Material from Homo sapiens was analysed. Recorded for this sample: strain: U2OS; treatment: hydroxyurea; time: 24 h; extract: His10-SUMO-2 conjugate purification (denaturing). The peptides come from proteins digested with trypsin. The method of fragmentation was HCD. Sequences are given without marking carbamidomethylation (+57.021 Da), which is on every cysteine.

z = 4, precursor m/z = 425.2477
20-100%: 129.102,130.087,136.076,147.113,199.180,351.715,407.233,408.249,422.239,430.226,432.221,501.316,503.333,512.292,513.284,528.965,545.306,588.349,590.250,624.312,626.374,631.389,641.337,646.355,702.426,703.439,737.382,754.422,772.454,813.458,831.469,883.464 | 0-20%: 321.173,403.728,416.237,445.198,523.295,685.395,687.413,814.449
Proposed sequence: IQRLNELEAQTRVK [99%]
Modified residues: none
Chemical formula: C72H128N24O23
Precursor error: +1.9 ppm
Bond coverage: 7 of 13
Order not shown by the fragments: Q2-E6, T11-V13
Peak annotations:
m/z 147.113: y1
m/z 503.333: y4
m/z 631.389: y5
m/z 702.426: y6
m/z 351.715: y6^2
m/z 831.469: y7
m/z 416.237: y7^2
m/z 528.965: y13^3
m/z 754.422: b6
m/z 129.102: y1-H2O
m/z 130.087: y1-NH3
m/z 685.395: y6-NH3
m/z 813.458: y7-H2O
m/z 814.449: y7-NH3
m/z 407.233: y7-H2O^2
m/z 512.292: int QRLN